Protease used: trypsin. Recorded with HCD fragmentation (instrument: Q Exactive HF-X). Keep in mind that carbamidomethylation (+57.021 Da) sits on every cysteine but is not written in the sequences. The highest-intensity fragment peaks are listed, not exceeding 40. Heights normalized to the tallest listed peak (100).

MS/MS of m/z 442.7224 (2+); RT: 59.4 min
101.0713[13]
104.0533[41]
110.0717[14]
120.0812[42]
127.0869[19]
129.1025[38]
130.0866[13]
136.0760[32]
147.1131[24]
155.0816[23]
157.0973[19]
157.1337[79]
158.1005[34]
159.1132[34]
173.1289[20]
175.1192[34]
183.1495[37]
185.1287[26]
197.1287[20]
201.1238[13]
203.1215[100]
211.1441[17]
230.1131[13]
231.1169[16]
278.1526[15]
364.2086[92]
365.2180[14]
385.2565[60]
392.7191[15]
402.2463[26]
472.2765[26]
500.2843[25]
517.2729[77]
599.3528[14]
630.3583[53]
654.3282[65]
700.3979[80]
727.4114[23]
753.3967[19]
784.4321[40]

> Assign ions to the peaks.
y1	147.1131
y2	278.1526
y6	654.3282
y7	753.3967
b2	231.1169
y1-H2O	129.1025
y1-NH3	130.0866
a2	203.1215
internal-SAA	230.1131
Imm-M	104.0533
Imm-F	120.0812

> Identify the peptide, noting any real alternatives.
MVSAAFMK [firm]
Likely also present: AITVDPIR (2+, m/z 442.76): y1 175.1192, b2 185.1287, y3 385.2565, y4 500.2843, y5 599.3528, y6 700.3979